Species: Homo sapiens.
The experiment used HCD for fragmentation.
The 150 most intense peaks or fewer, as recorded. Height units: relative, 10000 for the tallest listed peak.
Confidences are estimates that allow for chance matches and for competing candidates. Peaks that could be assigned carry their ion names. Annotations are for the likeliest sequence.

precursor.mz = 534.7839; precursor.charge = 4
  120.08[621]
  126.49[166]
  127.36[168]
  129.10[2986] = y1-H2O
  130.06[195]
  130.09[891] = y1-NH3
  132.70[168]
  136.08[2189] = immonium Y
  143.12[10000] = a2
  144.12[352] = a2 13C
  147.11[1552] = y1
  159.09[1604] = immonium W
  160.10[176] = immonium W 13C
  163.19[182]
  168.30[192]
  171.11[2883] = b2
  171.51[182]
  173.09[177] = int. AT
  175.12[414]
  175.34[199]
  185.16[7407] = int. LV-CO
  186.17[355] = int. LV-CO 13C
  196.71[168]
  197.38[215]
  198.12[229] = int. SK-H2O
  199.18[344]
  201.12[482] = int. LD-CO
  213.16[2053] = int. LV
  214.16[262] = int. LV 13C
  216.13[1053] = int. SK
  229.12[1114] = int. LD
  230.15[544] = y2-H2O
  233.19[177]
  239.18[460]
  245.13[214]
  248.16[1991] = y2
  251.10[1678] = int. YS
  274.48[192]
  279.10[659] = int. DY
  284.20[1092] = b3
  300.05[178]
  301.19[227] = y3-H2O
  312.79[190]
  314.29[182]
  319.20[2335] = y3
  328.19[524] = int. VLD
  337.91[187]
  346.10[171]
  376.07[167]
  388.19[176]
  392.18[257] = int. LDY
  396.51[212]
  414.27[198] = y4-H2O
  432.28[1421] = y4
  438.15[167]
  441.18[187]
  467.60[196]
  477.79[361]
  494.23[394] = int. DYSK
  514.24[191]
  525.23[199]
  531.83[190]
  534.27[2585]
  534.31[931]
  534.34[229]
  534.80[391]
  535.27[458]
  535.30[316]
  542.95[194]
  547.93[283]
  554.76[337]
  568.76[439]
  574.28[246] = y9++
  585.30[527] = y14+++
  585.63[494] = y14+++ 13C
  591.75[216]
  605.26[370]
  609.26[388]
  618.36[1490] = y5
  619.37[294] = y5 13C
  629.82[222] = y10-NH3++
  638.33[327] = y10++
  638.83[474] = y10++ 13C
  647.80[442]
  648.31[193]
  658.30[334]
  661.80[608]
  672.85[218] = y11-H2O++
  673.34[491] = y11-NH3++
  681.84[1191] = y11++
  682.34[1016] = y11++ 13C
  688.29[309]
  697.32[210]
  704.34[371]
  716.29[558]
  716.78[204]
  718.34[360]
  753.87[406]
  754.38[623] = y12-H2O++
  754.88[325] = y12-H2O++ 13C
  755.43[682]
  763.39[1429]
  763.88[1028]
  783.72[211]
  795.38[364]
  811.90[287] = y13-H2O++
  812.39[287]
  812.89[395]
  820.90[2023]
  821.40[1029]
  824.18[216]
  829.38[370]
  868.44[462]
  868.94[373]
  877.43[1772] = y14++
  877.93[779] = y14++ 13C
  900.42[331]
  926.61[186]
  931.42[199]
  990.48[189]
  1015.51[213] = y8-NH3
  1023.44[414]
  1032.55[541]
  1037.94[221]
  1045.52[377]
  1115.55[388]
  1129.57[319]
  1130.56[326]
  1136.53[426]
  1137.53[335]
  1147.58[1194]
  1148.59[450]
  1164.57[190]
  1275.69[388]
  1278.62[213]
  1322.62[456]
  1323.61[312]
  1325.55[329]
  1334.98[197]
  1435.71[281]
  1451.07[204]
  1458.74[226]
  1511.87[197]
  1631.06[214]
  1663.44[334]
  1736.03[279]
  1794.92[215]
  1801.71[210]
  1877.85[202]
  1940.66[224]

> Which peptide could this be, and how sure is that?
- GLLVLDYSKDYNHWLATK | 99%

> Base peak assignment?
At m/z 143.12: a2, corresponding to the first 2 residues (GL), charge 1+, minus CO.

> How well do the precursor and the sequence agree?
Against the calculated m/z of 534.7836, the error is +0.6 ppm.